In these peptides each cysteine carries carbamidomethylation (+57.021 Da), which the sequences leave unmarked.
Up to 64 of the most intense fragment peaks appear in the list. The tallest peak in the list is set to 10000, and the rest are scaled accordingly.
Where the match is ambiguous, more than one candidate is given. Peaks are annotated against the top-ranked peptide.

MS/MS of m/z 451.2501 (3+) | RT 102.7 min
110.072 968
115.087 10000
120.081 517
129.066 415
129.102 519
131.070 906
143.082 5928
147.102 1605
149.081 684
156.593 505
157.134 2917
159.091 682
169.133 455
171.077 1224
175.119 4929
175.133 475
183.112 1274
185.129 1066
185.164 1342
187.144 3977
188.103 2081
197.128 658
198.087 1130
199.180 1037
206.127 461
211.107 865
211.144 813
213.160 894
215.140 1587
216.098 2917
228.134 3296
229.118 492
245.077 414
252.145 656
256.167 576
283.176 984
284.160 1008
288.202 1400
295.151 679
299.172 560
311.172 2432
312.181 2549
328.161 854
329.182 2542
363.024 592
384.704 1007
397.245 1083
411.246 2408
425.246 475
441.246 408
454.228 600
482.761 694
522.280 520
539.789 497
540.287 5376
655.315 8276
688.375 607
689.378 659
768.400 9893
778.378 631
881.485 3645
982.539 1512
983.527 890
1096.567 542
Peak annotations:
- 175.12: y1 +R
- 312.18: y2 +H
- 156.59: y2++
- 411.25: y3 +V
- 206.13: y3++
- 540.29: y4 +E
- 655.32: y5 +D
- 328.16: y5++
- 768.40: y6 +L
- 384.70: y6++
- 881.49: y7 +L
- 441.25: y7++
- 982.54: y8 +T
- 1096.57: y9 +N
- 143.08: b2 +AA
- 256.17: b3 +L
- 295.15: y2-NH3
- 522.28: y4-H2O
- 482.76: y8-H2O++
- 539.79: y9-H2O++
- 454.23: b5-NH3
- 115.09: a2
- 157.13: internal-AL-CO
- 185.13: internal-AL
- 187.14: internal-TL-CO
- 188.10: internal-NT-CO
- 197.13: internal-TL-H2O
- 198.09: internal-NT-H2O
- 215.14: internal-TL
- 216.10: internal-NT
- 228.13: internal-LN
- 229.12: internal-LD
- 245.08: internal-DE
- 299.17: internal-ALN
- 311.17: internal-LNT-H2O
- 329.18: internal-LNT
- 110.07: immonium H
Call: AALNTLLDEVHR (0.99)
Mods: none | Mass error: +2.1 ppm | Intensity explained: 80% | Protein's organism: Chlamydomonas reinhardtii | Order taken from the database: none

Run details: Origin (species): Chlamydomonas reinhardtii. Sample conditions: strain: 21gr (CC-1690, mt+); genotype: wild type; material: cilia. The digestion used trypsin. Acquisition details: instrument Q Exactive HF, fragmentation HCD.